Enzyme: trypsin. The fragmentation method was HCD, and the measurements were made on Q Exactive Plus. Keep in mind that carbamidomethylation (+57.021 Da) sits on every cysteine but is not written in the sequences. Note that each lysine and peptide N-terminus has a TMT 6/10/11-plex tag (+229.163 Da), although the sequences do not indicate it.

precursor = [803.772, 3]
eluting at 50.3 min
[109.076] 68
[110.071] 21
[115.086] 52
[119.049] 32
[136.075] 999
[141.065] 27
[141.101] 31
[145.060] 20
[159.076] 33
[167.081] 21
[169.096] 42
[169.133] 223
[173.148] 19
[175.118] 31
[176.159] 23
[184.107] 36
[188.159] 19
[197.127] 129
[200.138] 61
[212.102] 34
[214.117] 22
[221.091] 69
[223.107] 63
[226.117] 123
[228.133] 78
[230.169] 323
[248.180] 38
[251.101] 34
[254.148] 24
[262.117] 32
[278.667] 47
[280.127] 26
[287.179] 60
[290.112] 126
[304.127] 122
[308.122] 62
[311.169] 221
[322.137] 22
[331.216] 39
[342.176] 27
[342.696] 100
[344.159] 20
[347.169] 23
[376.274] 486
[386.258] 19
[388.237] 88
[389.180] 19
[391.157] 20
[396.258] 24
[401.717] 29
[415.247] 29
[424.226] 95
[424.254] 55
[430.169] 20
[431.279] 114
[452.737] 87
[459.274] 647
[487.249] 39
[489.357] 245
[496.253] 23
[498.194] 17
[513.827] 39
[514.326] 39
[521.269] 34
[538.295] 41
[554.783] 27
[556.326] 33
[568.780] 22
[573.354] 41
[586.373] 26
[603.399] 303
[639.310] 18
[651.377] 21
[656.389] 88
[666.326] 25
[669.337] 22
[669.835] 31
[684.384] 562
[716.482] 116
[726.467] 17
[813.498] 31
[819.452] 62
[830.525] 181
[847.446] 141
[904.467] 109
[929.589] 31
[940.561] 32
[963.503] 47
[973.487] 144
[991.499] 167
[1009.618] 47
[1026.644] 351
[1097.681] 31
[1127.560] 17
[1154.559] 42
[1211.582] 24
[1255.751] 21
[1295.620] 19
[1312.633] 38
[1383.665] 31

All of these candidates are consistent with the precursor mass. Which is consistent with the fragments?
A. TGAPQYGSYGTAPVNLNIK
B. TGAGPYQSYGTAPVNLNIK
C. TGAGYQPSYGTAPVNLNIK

Best fit: A
In terms of matched b and y ions, the counts are 22 for A, 19 for B and 19 for C.

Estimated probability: 0.99
Ions assigned:
ion	m/z
imm. Y	136.075
int. GT-H2O	141.065
int. AP-CO	141.101
int. GS	145.060
int. GT	159.076
int. AP	169.096
int. PV-CO	169.133
int. PV	197.127
int. NL-CO	200.138
int. VN	214.117
int. YG	221.091
int. SY-CO	223.107
int. PQ	226.117
int. NL	228.133
whole tag	230.169
int. SY	251.101
int. YGS-H2O	290.112
int. YGT-H2O	304.127
int. YGS	308.122
int. PVN	311.169
int. YGT	322.137
b1	331.216
int. NLN	342.176
y1	376.274
b2	388.237
int. PQY	389.180
int. PVNL	424.254
a3	431.279
b3	459.274
y2	489.357
y7(2+)	513.827
y7(2+)+i	514.326
int. PVNLN	538.295
b4	556.326
y3-NH3	586.373
y3	603.399
int. PVNLNI	651.377
a5	656.389
b5	684.384
y4	716.482
y5-NH3	813.498
a6	819.452
y5	830.525
b6	847.446
b7	904.467
y6	929.589
a8	963.503
b8-H2O	973.487
b8	991.499
y7-NH3	1009.618
y7	1026.644
y8	1097.681
b9	1154.559
b10	1211.582
y10	1255.751
b11	1312.633
b12	1383.665